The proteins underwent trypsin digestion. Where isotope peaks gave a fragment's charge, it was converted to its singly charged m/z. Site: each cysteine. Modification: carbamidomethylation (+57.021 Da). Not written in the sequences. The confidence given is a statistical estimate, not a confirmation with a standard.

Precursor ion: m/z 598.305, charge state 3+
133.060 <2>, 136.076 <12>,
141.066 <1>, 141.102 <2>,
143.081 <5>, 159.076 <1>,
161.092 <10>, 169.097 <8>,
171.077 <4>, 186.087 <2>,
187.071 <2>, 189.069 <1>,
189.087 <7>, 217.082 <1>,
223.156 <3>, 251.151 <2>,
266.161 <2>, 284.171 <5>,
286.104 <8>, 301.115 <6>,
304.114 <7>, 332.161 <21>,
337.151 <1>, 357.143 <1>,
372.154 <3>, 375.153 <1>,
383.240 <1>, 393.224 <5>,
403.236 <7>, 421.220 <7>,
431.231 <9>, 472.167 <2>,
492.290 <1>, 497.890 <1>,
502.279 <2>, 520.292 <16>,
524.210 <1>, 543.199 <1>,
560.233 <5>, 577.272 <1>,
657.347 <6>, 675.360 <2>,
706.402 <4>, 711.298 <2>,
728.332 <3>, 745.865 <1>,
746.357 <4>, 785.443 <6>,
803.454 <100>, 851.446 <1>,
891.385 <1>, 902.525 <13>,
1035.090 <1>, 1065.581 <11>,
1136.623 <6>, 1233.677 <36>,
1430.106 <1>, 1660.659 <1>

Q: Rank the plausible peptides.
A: STDANAPAYVPSVHVHK
Certainty: almost certain

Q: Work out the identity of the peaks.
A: 284.171 y2, 383.240 y3, 520.292 y4, 706.402 y6, 803.454 y7, 902.525 y8, 1065.581 y9, 1136.623 y10, 1233.677 y11, 189.087 b2, 304.114 b3, 375.153 b4, 560.233 b6, 728.332 b8, 891.385 b9, 266.161 y2-H2O, 785.443 y7-H2O, 393.224 y7-H2O++, 171.077 b2-H2O, 286.104 b3-H2O, 357.143 b4-H2O, 472.167 b5-NH3, 543.199 b6-NH3, 711.298 b8-NH3, 746.357 b15-H2O++, 161.092 a2, 141.102 int(AP-CO), 159.076 int(DA-CO), 169.097 int(AP), 186.087 int(AN), 187.071 int(DA), 217.082 int(TD), 301.115 int(DAN), 332.161 int(PAY), 372.154 int(DANA), 421.220 int(PSVH), 431.231 int(PAYV), 657.347 int(PSVHVH), 136.076 Imm-Y

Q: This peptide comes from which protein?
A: AMP deaminase (LOC113504794, A0A7E5WQX0, Trichoplusia ni), residues 179 to 195 (other genes whose proteins hold it: 1).

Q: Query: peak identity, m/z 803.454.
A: The identity of the m/z 803.454 peak is y7: the last 7 residues (PSVHVHK), charge 1+.

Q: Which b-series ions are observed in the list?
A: b2, b3, b4, b6, b8 and b9.